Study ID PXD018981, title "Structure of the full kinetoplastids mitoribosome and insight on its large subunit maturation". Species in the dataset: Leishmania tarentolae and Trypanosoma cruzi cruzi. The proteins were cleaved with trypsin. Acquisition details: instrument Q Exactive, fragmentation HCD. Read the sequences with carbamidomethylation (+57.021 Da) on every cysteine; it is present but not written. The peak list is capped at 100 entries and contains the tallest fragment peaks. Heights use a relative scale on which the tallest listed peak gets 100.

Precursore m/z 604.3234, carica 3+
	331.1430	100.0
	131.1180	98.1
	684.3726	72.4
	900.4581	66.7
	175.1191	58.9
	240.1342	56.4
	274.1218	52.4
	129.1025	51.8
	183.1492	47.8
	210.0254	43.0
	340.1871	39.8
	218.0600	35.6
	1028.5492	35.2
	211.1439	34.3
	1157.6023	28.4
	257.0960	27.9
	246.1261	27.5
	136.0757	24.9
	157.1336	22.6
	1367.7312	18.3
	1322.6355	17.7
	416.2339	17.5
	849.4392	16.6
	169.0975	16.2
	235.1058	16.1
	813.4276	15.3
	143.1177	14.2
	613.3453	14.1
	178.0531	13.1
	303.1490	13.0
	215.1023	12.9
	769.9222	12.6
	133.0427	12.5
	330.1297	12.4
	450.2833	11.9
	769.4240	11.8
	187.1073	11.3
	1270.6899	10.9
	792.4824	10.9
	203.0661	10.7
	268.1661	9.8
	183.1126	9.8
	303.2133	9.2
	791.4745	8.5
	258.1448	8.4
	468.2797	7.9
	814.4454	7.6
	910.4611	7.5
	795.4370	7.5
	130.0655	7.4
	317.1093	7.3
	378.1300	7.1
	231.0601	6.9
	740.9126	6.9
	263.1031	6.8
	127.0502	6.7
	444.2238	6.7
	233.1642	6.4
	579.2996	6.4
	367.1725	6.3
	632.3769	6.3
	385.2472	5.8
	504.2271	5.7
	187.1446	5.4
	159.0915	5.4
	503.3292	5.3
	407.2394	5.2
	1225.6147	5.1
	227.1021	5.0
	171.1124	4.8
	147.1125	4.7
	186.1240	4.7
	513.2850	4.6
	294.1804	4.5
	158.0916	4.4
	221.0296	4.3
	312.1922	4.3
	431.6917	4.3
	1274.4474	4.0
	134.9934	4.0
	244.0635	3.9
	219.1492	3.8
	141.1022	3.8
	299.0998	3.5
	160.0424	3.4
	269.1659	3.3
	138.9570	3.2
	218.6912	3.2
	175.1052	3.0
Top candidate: LCGLPLEKSEAYFKR [99%]
Calculated monoisotopic mass: 1809.9447 Da; Precursor error: +2.0 ppm; Matched intensity: 58%; Bond coverage: 13 of 14; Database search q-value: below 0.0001; From protein: Mitochondrial RNA binding complex 1 subunit (LtaPh_2119400, A0A640KLW5); Protein positions: 191-205; Taxon: Leishmania tarentolae
Fragment assignments: imm. C(cam) (133.0427), imm. Y (136.0757), internal GL-CO (143.1177), y1-NH3+ (158.0916), internal GL (171.1124), y1+ (175.1191), internal LP-CO (183.1492), internal LP (211.1439), internal CG (218.0600), internal AY (235.1058), internal EK-H2O (240.1342), a2+ (246.1261), internal EK (258.1448), internal GLP (268.1661), b2+ (274.1218), a3+ (303.1490), y2+ (303.2133), b3+ (331.1430), internal PLE (340.1871), a4+ (416.2339), b4+ (444.2238), y3+ (450.2833), internal PLEK (468.2797), y13+++ (513.2850), y9++ (579.2996), y4+ (613.3453), y12++ (740.9126), y13++ (769.4240), y13++ M+1 (769.9222), y6+ (813.4276), y14++ (849.4392), y7+ (900.4581), y8+ (1028.5492), y9+ (1157.6023), y10+ (1270.6899), y11+ (1367.7312)
Apparently also in the isolation window: VDDFITQHHPEWDYETVKR (4+), giving b2+ (215.1023), b3+ (330.1297), y4+ (503.3292), y5+ (632.3769), y6+ (795.4370), y7+ (910.4611), y10+ (1322.6355)